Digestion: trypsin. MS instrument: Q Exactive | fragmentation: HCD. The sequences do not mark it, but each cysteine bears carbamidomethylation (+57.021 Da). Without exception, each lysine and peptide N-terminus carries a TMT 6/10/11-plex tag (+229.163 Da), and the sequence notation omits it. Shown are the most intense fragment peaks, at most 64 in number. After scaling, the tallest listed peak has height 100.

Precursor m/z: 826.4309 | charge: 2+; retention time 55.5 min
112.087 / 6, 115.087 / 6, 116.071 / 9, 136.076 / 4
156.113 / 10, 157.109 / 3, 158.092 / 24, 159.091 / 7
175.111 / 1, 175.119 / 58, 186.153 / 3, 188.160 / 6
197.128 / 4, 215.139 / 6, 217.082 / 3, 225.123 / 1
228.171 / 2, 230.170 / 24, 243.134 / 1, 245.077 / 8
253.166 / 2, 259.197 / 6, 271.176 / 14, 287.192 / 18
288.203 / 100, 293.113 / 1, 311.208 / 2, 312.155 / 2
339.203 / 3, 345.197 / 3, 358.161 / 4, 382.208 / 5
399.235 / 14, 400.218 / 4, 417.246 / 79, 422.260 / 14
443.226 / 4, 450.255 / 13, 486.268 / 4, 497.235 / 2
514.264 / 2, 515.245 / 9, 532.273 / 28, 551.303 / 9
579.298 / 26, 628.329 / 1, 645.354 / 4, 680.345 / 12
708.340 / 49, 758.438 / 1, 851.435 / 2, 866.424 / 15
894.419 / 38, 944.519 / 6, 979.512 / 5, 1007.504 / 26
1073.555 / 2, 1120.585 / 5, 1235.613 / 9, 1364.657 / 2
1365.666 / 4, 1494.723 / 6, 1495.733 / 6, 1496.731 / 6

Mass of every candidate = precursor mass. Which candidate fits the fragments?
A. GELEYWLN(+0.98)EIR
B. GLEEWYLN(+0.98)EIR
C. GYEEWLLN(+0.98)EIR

GYEEWLLN(+0.98)EIR, listed as C. b and y ions matched: 11 for A, 11 for B and 18 for C.

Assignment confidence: 0.99
Peak annotations: 288.20: y2, 417.25: y3, 175.12: y1, 708.34: b4, 894.42: b5, 532.27: y4, 1007.50: b6, 579.30: b3, 158.09: y1-NH3, 230.17: cleaved tag, 287.19: b1, 866.42: a5, 399.24: y3-H2O, 271.18: y2-NH3, 422.26: a2, 450.26: b2, 680.35: a4, 551.30: a3, 1235.61: b8, 515.25: y4-NH3, 245.08: int. N(+0.98)E, 159.09: immonium W, 215.14: int. EI-CO, 944.52: y7, 259.20: a1, 112.09: immonium R-NH3, 979.51: a6, 1120.59: b7, 645.35: y5, 1365.67: y10, 400.22: y3-NH3, 358.16: int. LN(+0.98)E, 136.08: immonium Y, 157.11: y1-H2O, 217.08: int. N(+0.98)E-CO, 514.26: y4-H2O, 1364.66: b9, 1073.56: y8, 293.11: int. YE, 758.44: y6, 243.13: int. EI, 225.12: int. EI-H2O, 628.33: y5-NH3